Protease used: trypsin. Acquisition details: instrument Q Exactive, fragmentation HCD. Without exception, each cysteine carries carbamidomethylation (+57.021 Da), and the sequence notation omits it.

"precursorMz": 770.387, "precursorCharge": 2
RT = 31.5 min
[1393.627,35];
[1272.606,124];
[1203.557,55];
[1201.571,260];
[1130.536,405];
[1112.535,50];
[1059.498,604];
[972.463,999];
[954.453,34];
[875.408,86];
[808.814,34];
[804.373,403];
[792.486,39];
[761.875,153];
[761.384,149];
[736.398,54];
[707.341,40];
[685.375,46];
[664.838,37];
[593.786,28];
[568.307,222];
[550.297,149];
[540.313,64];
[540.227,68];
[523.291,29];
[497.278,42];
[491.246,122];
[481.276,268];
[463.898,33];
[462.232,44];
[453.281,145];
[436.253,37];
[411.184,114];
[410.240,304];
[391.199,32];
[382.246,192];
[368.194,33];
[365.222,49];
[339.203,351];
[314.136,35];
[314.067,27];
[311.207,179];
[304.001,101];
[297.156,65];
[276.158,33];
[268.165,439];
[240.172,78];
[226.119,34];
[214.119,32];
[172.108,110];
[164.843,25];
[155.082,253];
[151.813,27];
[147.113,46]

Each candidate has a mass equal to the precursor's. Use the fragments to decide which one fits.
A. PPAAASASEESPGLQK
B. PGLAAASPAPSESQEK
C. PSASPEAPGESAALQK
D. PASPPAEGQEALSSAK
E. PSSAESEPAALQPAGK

B; PGLAAASPAPSESQEK. Matched ions (b and y): 1 for A, 17 for B, 1 for C, 2 for D and 1 for E.

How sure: secure, 99%
Fragment annotation: y1 = 147.11 | b2 = 155.08 | int(AAA) = 214.12 | a3 = 240.17 | b3 = 268.17 | y2 = 276.16 | a4 = 311.21 | int(PSE) = 314.14 | b4 = 339.20 | a5 = 382.25 | b5 = 410.24 | a6 = 453.28 | b6 = 481.28 | y4 = 491.25 | a7 = 540.31 | b7-H2O = 550.30 | b7 = 568.31 | b9 = 736.40 | precursor-H2O^2+ = 761.38 | precursor-NH3^2+ = 761.88 | y7 = 804.37 | y8 = 875.41 | y9-H2O = 954.45 | y9 = 972.46 | y10 = 1059.50 | y11 = 1130.54 | y12 = 1201.57 | y13 = 1272.61